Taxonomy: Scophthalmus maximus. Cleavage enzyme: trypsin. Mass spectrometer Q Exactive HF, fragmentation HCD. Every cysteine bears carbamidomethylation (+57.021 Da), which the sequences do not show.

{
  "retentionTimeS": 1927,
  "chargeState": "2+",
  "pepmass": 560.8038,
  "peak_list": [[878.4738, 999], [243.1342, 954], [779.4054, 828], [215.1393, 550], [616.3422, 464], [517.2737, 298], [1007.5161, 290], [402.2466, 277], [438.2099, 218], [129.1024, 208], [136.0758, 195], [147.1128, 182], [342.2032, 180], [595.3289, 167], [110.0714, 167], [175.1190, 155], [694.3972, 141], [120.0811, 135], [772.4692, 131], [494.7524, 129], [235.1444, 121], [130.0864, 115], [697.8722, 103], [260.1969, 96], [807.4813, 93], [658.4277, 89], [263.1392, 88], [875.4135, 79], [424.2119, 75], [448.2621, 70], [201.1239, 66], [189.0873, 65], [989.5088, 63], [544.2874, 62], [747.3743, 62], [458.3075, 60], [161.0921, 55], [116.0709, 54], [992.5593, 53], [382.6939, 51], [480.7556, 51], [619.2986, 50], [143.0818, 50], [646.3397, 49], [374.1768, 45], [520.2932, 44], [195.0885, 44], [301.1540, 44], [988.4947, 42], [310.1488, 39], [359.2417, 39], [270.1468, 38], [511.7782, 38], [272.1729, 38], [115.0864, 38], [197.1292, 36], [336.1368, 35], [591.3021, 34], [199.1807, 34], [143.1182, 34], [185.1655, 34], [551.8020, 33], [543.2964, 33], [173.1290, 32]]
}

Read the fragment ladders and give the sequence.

Precursor m/z = 560.8038, charge = 2+, neutral mass = 1119.593 Da.

y ions in order from the C-terminus, measured from water plus a proton (19.018):
y1 175.1190: +156.1012 = R
y? 402.2466: +227.1276 = possibly A + R, or L/I + N, or Q + V (order not shown)
y? 517.2737: +115.0271 = D
y? 616.3422: +99.0685 = V
y? 779.4054: +163.0632 = Y
y? 878.4738: +99.0684 = V
y? 1007.5161: +129.0423 = E
What is left from the last y ion to MH+: 113.08 = L/I

b ions read from the N-terminal end; the starting point is a proton (1.007):
b2 243.1342: +242.1269 = possibly E + L/I, or K + N (order not shown)
b3 342.2032: +99.0690 = V

So far the sequence reads LEVYVD[227.1276]R, with masses in place of the unread parts. Read L as L or I.

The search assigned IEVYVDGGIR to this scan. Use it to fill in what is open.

GGI accounts for the 227.1276 gap (calc. 227.127).
The peptide's calculated mass is 1119.592 Da.

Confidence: 99%
Labelled peaks: {"immonium Y": 136.0758, "y(1)": 175.1190, "a(2)": 215.1393, "internal-VY-CO": 235.1444, "b(2)": 243.1342, "internal-VY": 263.1392, "b(3)": 342.2032, "y(4)": 402.2466, "y(5)": 517.2737, "prec-H2O++": 551.8020, "y(6)": 616.3422, "y(7)": 779.4054, "y(8)": 878.4738, "y(9)-H2O": 989.5088, "y(9)": 1007.5161}
Likely also present: STVHGHAGQLVFGMLK, charge 3, m/z 561.30; its peaks: y(1) 147.1128, b(2) 189.0873, y(2) 260.1969, y(4) 448.2621, y(5) 595.3289, b(6) 619.2986, y(6) 694.3972, y(7) 807.4813, b(9) 875.4135, b(10) 988.4947, y(9) 992.5593